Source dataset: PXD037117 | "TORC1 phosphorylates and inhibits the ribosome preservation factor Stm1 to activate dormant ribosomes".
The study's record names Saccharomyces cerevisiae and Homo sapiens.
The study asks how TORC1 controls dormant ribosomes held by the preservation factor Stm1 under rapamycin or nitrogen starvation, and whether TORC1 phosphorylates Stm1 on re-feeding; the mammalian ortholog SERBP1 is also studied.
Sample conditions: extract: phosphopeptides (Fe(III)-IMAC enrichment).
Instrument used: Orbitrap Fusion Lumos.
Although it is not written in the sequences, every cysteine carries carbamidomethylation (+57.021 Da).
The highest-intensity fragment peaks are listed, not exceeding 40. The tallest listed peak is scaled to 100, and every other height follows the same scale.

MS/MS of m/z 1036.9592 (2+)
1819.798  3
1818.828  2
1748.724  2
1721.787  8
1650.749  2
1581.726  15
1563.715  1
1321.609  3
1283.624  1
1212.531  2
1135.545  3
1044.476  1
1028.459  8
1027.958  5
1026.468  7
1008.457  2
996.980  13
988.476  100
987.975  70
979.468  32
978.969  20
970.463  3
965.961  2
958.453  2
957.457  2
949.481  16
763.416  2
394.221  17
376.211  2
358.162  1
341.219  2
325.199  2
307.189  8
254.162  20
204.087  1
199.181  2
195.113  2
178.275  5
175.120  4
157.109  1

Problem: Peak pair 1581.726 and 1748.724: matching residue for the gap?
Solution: Difference 166.998, in line with serine (S) with phosphorylation (residue mass 166.998).

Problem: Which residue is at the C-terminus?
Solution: Arginine [R].

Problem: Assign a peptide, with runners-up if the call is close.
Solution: RPAS(+79.97)PYGEADGEVAMVTSR
Match probability: 0.99

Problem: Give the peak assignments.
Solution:
157.109  y1-H2O
175.120  y1
254.162  b2
307.189  b3-H2O
325.199  b3
394.221  b4-H3PO4
763.416  y7
949.481  y9
987.975  precursor-H3PO4(2+)
988.476  precursor-H3PO4(2+)+i
1026.468  b10-H3PO4
1027.958  precursor-H2O(2+)
1028.459  precursor-H2O(2+)+i
1135.545  y11
1212.531  b12-H3PO4
1321.609  y13
1563.715  y15-H2O
1581.726  y15
1650.749  y16-H3PO4
1721.787  y17-H3PO4
1748.724  y16
1818.828  y18-H3PO4

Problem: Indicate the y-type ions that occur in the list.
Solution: y1, y7, y9, y11, y13, y15 and y16.